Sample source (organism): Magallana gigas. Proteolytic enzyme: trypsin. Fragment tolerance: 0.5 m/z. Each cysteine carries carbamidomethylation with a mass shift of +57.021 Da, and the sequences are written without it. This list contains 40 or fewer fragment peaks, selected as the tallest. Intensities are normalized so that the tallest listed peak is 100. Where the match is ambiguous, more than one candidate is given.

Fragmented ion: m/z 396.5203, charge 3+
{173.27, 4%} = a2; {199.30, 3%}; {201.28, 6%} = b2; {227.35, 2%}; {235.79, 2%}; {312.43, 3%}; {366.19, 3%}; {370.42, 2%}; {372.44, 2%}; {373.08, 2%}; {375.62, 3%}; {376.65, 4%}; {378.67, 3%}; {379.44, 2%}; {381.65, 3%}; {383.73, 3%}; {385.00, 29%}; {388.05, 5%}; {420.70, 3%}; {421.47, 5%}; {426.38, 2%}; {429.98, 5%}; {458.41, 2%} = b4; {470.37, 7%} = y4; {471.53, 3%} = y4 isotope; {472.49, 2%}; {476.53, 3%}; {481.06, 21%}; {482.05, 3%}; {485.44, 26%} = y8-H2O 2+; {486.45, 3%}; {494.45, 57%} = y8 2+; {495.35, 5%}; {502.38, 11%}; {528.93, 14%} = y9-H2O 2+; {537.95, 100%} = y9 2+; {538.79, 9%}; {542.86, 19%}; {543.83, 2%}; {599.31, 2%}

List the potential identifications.
ISEQMESAHR (secure)

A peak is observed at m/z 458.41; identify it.
The ion b4 gives the peak at m/z 458.41; it corresponds to the first 4 residues (ISEQ), charge 1+.